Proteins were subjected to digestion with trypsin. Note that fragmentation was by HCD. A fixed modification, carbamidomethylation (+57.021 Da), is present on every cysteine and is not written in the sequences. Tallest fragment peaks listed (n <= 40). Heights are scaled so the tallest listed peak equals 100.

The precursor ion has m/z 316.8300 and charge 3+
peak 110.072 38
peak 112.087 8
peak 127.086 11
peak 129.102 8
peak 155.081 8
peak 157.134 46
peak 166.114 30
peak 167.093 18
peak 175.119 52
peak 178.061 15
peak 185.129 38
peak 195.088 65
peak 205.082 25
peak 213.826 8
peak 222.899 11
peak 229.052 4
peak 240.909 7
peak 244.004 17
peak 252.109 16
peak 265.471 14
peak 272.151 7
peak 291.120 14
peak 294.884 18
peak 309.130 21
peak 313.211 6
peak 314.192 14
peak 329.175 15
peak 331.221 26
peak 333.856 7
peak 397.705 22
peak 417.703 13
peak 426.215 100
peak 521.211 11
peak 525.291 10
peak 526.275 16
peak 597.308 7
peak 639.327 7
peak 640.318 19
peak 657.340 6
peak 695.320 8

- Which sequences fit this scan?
  PGHNPDRR
Est. probability: 0.99

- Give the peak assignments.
  175.12: y1, 331.22: y2, 166.11: y2++, 272.15: y4++, 657.34: y5, 329.18: y5++, 397.71: y6++, 265.47: y6+++, 426.22: y7++, 155.08: b2, 313.21: y2-H2O, 314.19: y2-NH3, 525.29: y4-H2O, 526.28: y4-NH3, 639.33: y5-H2O, 640.32: y5-NH3, 417.70: y7-NH3++, 127.09: a2, 167.09: internal-GH-CO, 195.09: internal-GH, 252.11: internal-HN, 309.13: internal-GHN, 110.07: imm H, 112.09: imm R-NH3